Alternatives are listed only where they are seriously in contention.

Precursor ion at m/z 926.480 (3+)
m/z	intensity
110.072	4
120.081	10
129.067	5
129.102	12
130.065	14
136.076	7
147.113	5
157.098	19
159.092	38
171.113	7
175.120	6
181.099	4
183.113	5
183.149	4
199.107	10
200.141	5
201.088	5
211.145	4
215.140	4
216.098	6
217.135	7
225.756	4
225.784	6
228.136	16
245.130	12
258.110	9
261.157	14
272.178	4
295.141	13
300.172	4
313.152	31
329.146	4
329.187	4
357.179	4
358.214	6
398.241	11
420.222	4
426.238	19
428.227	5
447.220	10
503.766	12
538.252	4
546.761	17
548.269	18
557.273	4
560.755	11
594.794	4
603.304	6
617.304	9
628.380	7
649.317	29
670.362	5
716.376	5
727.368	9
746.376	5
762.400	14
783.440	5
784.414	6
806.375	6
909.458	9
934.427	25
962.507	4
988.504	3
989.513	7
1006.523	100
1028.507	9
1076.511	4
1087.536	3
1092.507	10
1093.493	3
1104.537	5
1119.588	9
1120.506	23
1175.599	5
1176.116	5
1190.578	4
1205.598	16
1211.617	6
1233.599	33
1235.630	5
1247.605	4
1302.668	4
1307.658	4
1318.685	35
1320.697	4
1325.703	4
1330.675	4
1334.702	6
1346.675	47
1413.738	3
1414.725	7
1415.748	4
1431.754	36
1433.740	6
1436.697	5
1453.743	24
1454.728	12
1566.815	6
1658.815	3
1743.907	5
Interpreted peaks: y(1) (147.113); y(2) (261.157); y(4) (447.220); y(5) (548.269); y(6) (649.317); y(7) (762.400); y(8) (909.458); y(9) (1006.523); y(9)^2+ (503.766); y(12) (1334.702); y(13) (1431.754); y(13)^2+ (716.376); y(20)^2+ (1175.599); b(2) (157.098); b(3) (228.136); b(4) (357.179); b(8) (806.375); b(9) (934.427); b(10) (1120.506); b(11) (1233.599); b(12) (1346.675); b(15) (1658.815); y(9)-H2O (988.504); y(13)-H2O (1413.738); y(13)-NH3 (1414.725); y(23)-NH3^2+ (1302.668); y(24)-H2O^2+ (1330.675); a(2) (129.102); a(3) (200.141); a(10) (1092.507); a(11) (1205.598); a(12) (1318.685); internal GA (129.067); internal PT-CO (171.113); internal PT-H2O (181.099); internal LP-CO (183.149); internal PT (199.107); internal AE (201.088); internal LP (211.145); internal IT (215.140); internal TN (216.098); internal PF-CO (217.135); internal PF (245.130); internal GAE (258.110); internal WL-CO (272.178); internal PTN-H2O (295.141); internal WL (300.172); internal PTN (313.152); internal GAEA (329.146); internal LPF (358.214); internal LPTN (426.238); internal QWL (428.227); internal PTNLPF (670.362); imm. F (120.081); imm. W (159.092)
Likeliest peptide: VGAEANLEQWLLPTNLPFITTGENK, carrying a sodium ion in place of a proton (+21.982 Da) at an undetermined site, 90%
Observed mass: 2776.418 Da

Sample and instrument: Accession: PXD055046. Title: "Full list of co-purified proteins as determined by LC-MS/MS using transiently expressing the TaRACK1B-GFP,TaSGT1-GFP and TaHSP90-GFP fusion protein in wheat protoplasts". The sample was prepared from Triticum aestivum. Sample conditions: material: protoplasts; genotype: transient expression of TaSGT1-GFP; treatment: bait TaSGT1-GFP; time: 16 h after transfection; extract: immunoprecipitation eluate. Enzyme used for proteolysis: trypsin. Fragmentation used: HCD.